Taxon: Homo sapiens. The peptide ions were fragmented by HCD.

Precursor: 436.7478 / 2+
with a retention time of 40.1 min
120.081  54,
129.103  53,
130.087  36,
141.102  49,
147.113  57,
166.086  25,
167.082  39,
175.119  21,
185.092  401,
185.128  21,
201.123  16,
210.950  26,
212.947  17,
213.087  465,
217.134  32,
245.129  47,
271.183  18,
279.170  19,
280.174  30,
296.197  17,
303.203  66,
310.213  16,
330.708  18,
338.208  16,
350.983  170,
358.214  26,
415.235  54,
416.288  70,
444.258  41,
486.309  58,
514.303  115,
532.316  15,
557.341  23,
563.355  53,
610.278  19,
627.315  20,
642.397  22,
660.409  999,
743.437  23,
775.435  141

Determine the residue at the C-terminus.
Lysine, K.

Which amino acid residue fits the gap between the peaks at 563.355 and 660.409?
Delta = 97.054; match: proline (P) (residue mass 97.053).

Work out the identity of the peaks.
120.08 -> imm F; 129.10 -> y1-H2O+; 130.09 -> y1-NH3+; 147.11 -> y1+; 185.09 -> a2+; 213.09 -> b2+; 217.13 -> internal-PF-CO; 245.13 -> internal-PF; 303.20 -> y3+; 330.71 -> y6++; 358.21 -> internal-PFL; 415.24 -> internal-PFLG; 416.29 -> y4+; 514.30 -> internal-PFLGV; 563.36 -> y5+; 627.32 -> b6+; 660.41 -> y6+; 775.44 -> y7+

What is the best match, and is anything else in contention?
PDPFLGVK (confidence 99%)